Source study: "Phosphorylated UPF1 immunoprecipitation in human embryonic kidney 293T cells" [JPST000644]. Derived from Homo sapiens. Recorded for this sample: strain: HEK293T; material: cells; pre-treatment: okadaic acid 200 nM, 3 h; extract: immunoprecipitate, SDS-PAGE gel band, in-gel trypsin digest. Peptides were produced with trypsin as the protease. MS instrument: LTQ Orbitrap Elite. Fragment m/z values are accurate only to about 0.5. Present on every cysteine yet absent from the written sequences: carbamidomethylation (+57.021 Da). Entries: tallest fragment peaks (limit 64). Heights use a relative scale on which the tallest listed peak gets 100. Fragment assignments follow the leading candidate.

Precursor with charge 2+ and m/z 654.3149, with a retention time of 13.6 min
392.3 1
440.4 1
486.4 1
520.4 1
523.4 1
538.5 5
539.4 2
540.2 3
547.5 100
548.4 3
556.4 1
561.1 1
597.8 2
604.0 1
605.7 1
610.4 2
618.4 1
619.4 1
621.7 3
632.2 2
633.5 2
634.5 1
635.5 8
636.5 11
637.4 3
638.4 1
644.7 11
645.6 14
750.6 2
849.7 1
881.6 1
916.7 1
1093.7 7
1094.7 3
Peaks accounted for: y9-H2O 2+ (538.5); y9 2+ (547.5); y10 2+ (597.8); precursor-H2O 2+ (645.6); y9 (1093.7); y9 isotope (1094.7)
First choice: ITPDM(+15.99)TLQNMK
Certainty: 0.98
Close rivals: none
PTMs: oxidation on M5
Formula: C54H94N14O19S2
Monoisotopic mass: 1306.6261 Da
Precursor mass error: -8.3 ppm
Backbone bonds with an ion: 2 of 10
Protein match: E3 SUMO-protein ligase RanBP2 (RANBP2, P49792)
Taxon: Homo sapiens
Neutral mass: 1306.615 Da
Residues whose order the peaks leave open: P3-K11